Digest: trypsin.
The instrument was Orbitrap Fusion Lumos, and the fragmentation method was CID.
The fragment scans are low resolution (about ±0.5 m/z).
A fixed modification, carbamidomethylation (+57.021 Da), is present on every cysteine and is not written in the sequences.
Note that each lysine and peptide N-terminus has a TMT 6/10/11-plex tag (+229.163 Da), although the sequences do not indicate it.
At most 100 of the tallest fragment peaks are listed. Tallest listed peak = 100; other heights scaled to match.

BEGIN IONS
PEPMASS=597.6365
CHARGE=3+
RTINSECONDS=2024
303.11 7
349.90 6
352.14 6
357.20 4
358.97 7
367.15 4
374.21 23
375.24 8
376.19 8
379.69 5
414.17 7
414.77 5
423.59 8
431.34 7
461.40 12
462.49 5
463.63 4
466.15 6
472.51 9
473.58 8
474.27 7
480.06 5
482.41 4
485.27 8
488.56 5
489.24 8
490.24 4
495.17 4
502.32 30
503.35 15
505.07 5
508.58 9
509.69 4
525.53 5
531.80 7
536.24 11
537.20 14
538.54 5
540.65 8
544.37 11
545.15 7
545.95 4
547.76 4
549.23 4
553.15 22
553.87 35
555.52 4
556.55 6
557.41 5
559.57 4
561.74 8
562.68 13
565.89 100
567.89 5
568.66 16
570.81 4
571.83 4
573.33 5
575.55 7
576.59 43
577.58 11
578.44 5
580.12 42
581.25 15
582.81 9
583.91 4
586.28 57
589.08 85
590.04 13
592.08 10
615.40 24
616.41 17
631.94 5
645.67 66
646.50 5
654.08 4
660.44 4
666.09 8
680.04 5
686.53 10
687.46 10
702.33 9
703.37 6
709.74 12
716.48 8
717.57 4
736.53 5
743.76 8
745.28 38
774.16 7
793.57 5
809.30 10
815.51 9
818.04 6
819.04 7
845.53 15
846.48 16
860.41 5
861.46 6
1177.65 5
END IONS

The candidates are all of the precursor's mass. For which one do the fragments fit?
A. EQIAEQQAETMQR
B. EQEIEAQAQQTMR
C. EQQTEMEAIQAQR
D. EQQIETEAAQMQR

Option: C; peptide: EQQTEMEAIQAQR.

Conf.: 99%
Annotated peaks:
  374.21 y3 +AQR
  502.32 y4 +Q
  686.53 y6 +AI
  815.51 y7 +E
  716.48 b4
  845.53 b5 +E
  553.15 b7++ +ME
  645.67 b9++ +AI
  745.28 b11++ +QA
  357.20 y3-NH3
  485.27 y4-NH3
  544.37 b7-H2O++
  580.12 b8-H2O++ or y10-H2O++
  589.08 y10++ or b8++
  615.40 y5 or b3
  375.24 y3 13C
  717.57 b4 13C